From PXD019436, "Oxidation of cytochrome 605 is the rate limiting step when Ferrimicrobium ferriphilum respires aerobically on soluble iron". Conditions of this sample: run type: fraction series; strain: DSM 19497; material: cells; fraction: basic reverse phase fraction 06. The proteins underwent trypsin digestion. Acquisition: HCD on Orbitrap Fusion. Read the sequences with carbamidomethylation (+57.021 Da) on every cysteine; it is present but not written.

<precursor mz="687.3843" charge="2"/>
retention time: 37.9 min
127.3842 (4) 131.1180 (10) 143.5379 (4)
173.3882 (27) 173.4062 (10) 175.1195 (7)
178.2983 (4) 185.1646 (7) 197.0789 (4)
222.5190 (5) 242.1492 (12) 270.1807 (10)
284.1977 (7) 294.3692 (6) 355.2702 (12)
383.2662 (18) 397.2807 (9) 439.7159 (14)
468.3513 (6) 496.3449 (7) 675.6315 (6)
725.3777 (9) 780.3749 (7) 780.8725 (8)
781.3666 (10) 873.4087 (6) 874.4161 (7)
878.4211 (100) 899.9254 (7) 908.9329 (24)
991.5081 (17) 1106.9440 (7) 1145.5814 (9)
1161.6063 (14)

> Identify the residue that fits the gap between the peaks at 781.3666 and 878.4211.
It works out to 97.0545, which fits proline (P) (residue mass 97.0528).

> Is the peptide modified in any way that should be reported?
Modifications to report: none.

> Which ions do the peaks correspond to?
175.1195  y1
781.3666  y7
878.4211  y8
439.7159  y8^2
991.5081  y9
1161.6063  y11
270.1807  b3
383.2662  b4
496.3449  b5
185.1646  a2
355.2702  a4
284.1977  int LGL
397.2807  int LGLL

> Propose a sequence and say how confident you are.
VLGLLPTGGYMPR [99%]

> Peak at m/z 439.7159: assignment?
The signal at m/z 439.7159 corresponds to y8^2, namely the last 8 residues (PTGGYMPR), charge 2+.

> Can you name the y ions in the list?
y1, y7, y8, y9 and y11.